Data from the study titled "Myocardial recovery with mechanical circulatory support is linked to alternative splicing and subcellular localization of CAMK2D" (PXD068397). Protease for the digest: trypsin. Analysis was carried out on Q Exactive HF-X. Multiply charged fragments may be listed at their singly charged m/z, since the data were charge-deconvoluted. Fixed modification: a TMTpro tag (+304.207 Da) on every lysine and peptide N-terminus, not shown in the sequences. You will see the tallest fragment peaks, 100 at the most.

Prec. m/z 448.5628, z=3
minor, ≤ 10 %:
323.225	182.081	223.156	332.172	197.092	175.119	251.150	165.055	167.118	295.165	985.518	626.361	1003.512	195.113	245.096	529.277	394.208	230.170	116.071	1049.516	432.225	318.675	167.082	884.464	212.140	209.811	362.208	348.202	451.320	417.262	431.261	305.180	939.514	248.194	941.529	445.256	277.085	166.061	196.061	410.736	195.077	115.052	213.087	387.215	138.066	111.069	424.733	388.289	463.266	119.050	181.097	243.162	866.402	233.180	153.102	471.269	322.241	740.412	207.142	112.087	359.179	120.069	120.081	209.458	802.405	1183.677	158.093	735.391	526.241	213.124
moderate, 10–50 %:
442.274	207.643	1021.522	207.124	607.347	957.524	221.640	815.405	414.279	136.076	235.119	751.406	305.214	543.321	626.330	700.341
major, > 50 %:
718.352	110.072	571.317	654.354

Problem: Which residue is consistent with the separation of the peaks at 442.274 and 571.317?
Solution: Gap of 129.043 observed, consistent with residue mass 129.043 for glutamate (E).

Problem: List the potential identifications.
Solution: HEM[+15.9949]PPHIY
Conf.: 99%

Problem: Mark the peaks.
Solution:
- y1, 182.081
- y2, 295.165
- y3, 432.225
- y4, 529.277
- y5, 626.330
- b1, 442.274
- b1^2, 221.640
- b2, 571.317
- b3, 718.352
- b4, 815.405
- b6, 1049.516
- b3-CH4SO, 654.354
- b3-H2O, 700.341
- b4-CH4SO, 751.406
- b6-CH4SO, 985.518
- a1, 414.279
- a2, 543.321
- a6, 1021.522
- internal PP-CO, 167.118
- internal PP, 195.113
- internal PH-CO, 207.124
- internal HI-CO, 223.156
- internal PH, 235.119
- internal M[+15.9949]P, 245.096
- internal HI, 251.150
- internal EM[+15.9949], 277.085
- internal PPH, 332.172
- internal PHI, 348.202
- internal PPHI, 445.256
- imm(H), 110.072
- imm(Y), 136.076
- intact tag, 305.214

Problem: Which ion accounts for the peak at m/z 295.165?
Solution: Peak m/z 295.165 -> y2: the last 2 residues (IY), charge 1+.

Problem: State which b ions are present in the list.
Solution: b1, b2, b3, b4 and b6.

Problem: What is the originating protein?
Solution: Myosin-10 (MYH10, P35580), residues 148 to 155 (other genes whose proteins hold it: 2).

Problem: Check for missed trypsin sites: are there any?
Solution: There are none.